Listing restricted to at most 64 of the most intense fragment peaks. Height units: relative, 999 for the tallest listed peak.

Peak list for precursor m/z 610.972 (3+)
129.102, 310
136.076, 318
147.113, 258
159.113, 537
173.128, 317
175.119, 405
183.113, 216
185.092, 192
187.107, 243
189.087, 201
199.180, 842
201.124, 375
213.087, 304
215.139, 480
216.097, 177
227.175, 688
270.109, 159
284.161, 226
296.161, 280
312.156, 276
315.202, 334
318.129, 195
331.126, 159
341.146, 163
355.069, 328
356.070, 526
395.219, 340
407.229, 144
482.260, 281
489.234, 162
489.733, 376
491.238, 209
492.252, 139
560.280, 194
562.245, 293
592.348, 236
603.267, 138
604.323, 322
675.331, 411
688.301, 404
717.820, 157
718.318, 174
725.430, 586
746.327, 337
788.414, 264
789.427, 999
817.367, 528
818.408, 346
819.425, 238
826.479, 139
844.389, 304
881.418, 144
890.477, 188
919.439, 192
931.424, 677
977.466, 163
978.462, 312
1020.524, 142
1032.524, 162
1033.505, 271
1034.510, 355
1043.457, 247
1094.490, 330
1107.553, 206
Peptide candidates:
  LLIGPDQYSGVSSHSDR (prob. 0.99)
PTMs: none
Formula: C78H123N23O28
Monoisotopic mass: 1829.8908 Da
Cleavages seen: 8 of 16
Neutral mass: 1829.894 Da
Order not shown by the fragments: P5-Q7, G10-V11, S12-D16
Peak identities: immonium Y (136.076), y1 (175.119), a2 (199.180), b2 (227.175), internal GPD (270.109), internal PDQ (341.146), y11-17^2 (603.267), y6 (688.301), y13^2 (717.820), y13^2 iso1 (718.318), y14^2 (746.327), y8 (844.389), y9 (931.424), y10 (1094.490)

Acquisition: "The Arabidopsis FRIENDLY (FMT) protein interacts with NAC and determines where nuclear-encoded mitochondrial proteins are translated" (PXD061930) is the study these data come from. The sample under study is from Arabidopsis thaliana. The study asks which proteins are near the Arabidopsis FRIENDLY (FMT) protein during translation, using TurboID proximity labelling. Seedlings expressing Turbo-FMT or the Turbo-YFP control were labelled with biotin, with or without prior cycloheximide to block translation. Biotinylated proteins were purified and identified by LC-MS/MS. The sample: material: seedlings; time: 8 days growth, 6 h biotin labelling; medium: liquid medium; extract: streptavidin-purified biotinylated proteins, on-bead trypsin digest. The sample was digested using trypsin. The spectra were recorded on Q Exactive Plus.